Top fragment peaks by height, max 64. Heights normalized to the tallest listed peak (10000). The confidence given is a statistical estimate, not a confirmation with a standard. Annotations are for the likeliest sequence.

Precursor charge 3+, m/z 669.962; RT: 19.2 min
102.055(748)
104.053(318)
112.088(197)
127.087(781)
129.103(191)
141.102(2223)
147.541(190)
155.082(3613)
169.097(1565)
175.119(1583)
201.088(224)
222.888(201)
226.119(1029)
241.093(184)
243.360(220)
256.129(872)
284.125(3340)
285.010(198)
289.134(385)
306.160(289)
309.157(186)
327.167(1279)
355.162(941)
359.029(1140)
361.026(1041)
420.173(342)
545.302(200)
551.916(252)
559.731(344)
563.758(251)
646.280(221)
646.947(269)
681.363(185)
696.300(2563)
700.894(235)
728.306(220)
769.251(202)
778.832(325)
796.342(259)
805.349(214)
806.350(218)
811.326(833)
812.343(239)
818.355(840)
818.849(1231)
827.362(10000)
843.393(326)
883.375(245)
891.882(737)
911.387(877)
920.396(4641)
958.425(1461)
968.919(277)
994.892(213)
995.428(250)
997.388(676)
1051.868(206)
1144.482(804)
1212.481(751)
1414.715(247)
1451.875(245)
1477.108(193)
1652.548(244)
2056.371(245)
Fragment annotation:
E immonium 102.055
M immonium 104.053
R-NH3 immonium 112.088
PG-CO internal 127.087
a2+ 141.102
PG internal 155.082
b2+ 169.097
y1+ 175.119
b3+ 226.119
PGE internal 284.125
y2-NH3+ 289.134
y2+ 306.160
a4+ 327.167
b4+ 355.162
y3-NH3+ 420.173
y17+++ 646.280
y5+ 696.300
y12++ 728.306
y13++ 778.832
y6+ 811.326
y14-H2O++ 818.355
y14-NH3++ 818.849
y14++ 827.362
y15-NH3++ 883.375
y15++ 891.882
y16-H2O++ 911.387
y16++ 920.396
y17++ 968.919
y8+ 997.388
y10+ 1212.481
Top hit: APGEPTSRSQGEDC[+57.0215]VMMR
Assignment confidence: 99%
PTMs: carbamidomethylation on C14
Explained intensity: 78%
Measured neutral mass: 2006.864 Da

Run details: Sampled organism(s): Homo sapiens. HLA-DQ was affinity purified with anti-DQ antibody SPV-L3, and peptides were acid eluted and desalted on C18 tips. Analysis used nano-LC on a PepMap C18 15 cm column with a 45 min gradient, Q Exactive data-dependent MS/MS, and MaxQuant label-free quantification. The sample: strain: EBV-transformed B-lymphoblastoid cell line; material: cells; medium: RPMI with 10% fetal calf serum; extract: HLA-DQ bound peptides, anti-DQ affinity purification and acid elution; method: nano-LC C18, Q Exactive data-dependent acquisition, positive mode. Fragmentation | HCD.